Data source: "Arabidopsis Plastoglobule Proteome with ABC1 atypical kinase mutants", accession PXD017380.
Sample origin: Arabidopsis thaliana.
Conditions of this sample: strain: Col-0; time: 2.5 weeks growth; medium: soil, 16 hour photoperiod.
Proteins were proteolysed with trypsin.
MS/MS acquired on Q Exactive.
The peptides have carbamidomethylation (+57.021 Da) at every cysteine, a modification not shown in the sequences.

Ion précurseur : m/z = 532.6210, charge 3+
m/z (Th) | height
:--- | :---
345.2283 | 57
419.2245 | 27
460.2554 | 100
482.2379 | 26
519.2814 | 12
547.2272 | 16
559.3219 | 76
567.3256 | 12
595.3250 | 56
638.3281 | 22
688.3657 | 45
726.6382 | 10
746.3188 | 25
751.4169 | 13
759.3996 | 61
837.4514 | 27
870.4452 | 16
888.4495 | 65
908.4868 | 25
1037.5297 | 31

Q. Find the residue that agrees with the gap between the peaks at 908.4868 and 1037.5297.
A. A residue mass of 129.0426, that of glutamate (E), matches the observed gap of 129.0429.

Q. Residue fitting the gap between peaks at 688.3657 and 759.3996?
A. The interval measures 71.0339 and matches alanine (A), residue mass 71.0371.

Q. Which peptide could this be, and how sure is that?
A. TKDHIIEAEVDAVR (99%)

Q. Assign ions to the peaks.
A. y3 = 345.2283, y4 = 460.2554, y5 = 559.3219, y6 = 688.3657, y7 = 759.3996, y8 = 888.4495, b4 = 482.2379, b5 = 595.3250, b7 = 837.4514, b7^2 = 419.2245, b8 = 908.4868, b9 = 1037.5297, y8-H2O = 870.4452, a5 = 567.3256

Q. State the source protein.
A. Outer membrane OMP85 family protein (F9F8.12, Q9SRL6), residues 90 to 103; it is shared, with other genes numbering 3.

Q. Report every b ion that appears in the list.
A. b4, b5, b7, b8 and b9.

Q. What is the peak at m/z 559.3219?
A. m/z 559.3219 = y5; the last 5 residues (VDAVR), charge 1+.